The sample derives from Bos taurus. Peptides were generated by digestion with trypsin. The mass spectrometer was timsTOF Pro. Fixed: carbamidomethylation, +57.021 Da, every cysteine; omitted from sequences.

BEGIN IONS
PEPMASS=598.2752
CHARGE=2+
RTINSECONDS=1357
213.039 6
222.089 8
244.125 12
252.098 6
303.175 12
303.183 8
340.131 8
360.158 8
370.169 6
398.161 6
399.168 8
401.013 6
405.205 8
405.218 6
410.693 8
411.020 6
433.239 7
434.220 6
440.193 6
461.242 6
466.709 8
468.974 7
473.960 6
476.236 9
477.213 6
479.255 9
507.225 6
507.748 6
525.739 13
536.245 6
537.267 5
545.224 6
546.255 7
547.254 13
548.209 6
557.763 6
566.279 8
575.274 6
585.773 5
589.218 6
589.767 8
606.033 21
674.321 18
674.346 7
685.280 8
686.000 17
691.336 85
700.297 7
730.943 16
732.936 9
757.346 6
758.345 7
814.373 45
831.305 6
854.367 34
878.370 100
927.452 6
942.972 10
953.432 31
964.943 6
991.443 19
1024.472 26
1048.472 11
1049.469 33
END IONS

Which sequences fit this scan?
FGLGM(ox)QNEAGR
Est. probability: 99%

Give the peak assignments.
303.175 y3+ +AGR; 546.255 y5+ +NE; 674.321 y6+ +Q; 878.370 y8+ +GM(ox); 991.443 y9+ +L; 1048.472 y10+ +G; 757.346 y7-CH4SO+; 814.373 y8-CH4SO+; 927.452 y9-CH4SO+; 566.279 precursor-CH4SO++; 589.767 precursor-NH3++

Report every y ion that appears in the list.
y3, y5, y6, y8, y9 and y10.